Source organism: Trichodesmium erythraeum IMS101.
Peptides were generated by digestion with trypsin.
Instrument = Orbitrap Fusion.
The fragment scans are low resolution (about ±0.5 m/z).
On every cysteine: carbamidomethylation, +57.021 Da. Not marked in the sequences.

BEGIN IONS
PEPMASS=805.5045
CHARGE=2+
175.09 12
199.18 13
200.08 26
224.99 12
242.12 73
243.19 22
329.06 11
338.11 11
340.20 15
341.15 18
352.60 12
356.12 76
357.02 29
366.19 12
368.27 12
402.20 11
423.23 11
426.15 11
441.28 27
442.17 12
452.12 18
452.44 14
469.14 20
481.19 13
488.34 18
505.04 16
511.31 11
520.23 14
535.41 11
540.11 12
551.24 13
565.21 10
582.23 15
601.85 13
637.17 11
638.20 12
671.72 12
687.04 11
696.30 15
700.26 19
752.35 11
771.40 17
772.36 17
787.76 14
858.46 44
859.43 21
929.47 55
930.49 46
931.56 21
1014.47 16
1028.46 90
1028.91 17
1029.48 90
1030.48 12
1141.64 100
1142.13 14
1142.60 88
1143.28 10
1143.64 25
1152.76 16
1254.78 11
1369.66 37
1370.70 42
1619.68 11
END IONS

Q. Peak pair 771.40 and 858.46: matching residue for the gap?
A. A residue mass of 87.03, that of serine (S), matches the observed gap of 87.06.

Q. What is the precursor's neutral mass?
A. First m/z − 1.00728, then × 2: 1608.994 Da.

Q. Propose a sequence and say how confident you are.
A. LQNILVASAIVSILR, 99%

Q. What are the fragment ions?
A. 1141.64: y11, 1028.46: y10, 356.12: b3, 242.12: b2, 929.47: y9, 858.46: y8, 441.28: a4, 859.43: y8 M+1, 469.14: b4, 700.26: y6, 488.34: y4, 452.12: b4-17, 771.40: y7, 582.23: b5, 224.99: b2-17, 175.09: y1, 752.35: b7, 338.11: b3-18, 1254.78: y12, 565.21: b5-17

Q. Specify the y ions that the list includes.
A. y1, y4, y6, y7, y8, y9, y10, y11 and y12.

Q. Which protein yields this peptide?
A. DUF3086 domain-containing protein (Tery_3051, Q10ZX5), residues 272 to 286.

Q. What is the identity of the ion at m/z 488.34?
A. The peak at m/z 488.34 is y4: the last 4 residues (SILR), charge 1+.